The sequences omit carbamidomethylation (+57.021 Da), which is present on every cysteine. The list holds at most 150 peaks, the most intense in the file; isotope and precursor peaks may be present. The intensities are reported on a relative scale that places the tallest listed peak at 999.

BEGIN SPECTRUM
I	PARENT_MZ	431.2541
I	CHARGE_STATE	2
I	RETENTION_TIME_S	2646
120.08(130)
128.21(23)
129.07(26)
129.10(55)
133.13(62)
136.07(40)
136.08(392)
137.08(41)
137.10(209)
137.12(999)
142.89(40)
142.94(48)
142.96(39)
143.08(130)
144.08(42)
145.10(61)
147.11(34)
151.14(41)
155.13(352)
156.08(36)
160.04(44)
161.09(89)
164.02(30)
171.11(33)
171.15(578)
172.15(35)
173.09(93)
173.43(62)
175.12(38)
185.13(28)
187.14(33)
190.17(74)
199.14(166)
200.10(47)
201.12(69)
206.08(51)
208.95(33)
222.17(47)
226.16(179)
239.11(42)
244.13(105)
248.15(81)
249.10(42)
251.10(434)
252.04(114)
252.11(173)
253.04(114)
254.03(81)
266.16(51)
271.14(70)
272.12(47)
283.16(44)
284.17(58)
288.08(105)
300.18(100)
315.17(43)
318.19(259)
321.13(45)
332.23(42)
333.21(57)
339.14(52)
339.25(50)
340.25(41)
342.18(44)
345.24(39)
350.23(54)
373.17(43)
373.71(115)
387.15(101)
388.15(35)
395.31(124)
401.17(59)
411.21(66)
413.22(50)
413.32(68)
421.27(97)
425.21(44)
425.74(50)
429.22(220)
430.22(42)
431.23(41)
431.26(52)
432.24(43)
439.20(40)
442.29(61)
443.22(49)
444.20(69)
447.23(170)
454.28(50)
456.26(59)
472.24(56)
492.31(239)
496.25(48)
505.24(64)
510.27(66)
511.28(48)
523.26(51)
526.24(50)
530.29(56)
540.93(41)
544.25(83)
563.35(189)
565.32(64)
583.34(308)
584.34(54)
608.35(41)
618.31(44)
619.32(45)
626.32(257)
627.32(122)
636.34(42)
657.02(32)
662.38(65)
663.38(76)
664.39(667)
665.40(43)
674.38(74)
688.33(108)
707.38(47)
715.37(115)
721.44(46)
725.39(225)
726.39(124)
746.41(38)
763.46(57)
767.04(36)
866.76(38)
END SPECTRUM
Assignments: 137.12 y1-H2O | 155.13 y1 | 226.16 y2 | 339.25 y3 | 454.28 y4 | 523.26 b5 | 608.35 a6 | 619.32 b6-NH3 | 626.32 y6 | 627.32 y6 M+1 | 636.34 b6 | 707.38 b7 | 725.39 y7 | 726.39 y7 M+1
Possible sequences:
* K(+8)VGDDIAK(+8) [fairly high]
Molecular formula: C24[13C]12H64N6[15N]4O13
Intensity explained: 21%
Backbone bonds with an ion: 6 of 7

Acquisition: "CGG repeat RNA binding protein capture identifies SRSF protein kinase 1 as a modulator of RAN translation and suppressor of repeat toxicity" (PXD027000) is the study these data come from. The biological source of the sample is Homo sapiens. The study captures proteins bound to CGG repeat RNA inside cells to find regulators of repeat-associated non-AUG (RAN) translation in FXTAS. HEK293T cells were SILAC-labelled, with light cells expressing a PP7-tagged AUG-nLuc control RNA, medium cells a CGG100 repeat RNA and heavy cells a GGGGCC70 repeat RNA. Tagged RNAs were pulled down via FLAG-tagged PP7 coat protein under basal conditions or after thapsigargin-induced stress, in two independent experiments. Sample conditions: strain: HEK293T; material: cells; extract: FLAG pull-down of PP7-tagged RNA. Digestion was done with trypsin. For these measurements the instrument was Orbitrap Fusion and fragmentation was done by HCD.